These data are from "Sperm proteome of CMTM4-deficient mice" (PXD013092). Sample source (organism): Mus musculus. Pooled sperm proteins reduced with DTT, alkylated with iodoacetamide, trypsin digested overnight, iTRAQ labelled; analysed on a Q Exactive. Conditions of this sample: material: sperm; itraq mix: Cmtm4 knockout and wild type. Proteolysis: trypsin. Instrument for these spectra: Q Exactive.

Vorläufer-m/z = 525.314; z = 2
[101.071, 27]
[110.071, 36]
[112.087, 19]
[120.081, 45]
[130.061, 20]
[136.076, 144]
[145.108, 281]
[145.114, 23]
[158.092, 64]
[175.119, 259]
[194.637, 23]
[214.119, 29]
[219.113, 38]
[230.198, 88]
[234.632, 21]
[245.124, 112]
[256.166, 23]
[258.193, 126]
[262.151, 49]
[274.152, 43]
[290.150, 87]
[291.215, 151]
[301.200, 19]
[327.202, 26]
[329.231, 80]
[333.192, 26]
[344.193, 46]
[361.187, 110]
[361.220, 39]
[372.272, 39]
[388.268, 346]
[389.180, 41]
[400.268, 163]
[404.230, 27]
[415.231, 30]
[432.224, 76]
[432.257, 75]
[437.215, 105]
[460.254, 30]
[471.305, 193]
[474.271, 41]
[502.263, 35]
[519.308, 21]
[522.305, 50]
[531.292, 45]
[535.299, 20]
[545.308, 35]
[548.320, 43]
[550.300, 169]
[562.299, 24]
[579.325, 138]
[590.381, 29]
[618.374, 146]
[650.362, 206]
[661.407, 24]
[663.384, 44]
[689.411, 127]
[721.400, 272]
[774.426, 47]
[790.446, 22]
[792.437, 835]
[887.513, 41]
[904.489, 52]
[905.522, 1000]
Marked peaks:
112.087	imm. R-NH3
120.081	imm. F
145.108	intact tag
158.092	y1-NH3
175.119	y1
214.119	AAA internal
219.113	AF internal
230.198	a1
245.124	y2-NH3
258.193	b1
262.151	y2
290.150	AAF internal
329.231	b2
344.193	y3-NH3
361.187	AAAF internal
361.220	y3
372.272	a3
400.268	b3
415.231	y4-NH3
432.257	y4
471.305	b4
562.299	y5-NH3
579.325	y5
590.381	a5
618.374	b5
650.362	y6
689.411	b6
721.400	y7
774.426	y8-H2O
792.437	y8
What it could be:
* [iTRAQ4plex]-LAAAFAVSR: near certain, 99%
Chemical formula: C45[13C]3H80N13[15N]O12
Calculated monoisotopic mass: 1048.6151 Da
Protein: Trifunctional enzyme subunit beta, mitochondrial (Hadhb, Q99JY0)
Location: 231-239
Species: Mus musculus
Measured neutral mass: 1048.613 Da
Order not shown by the fragments: none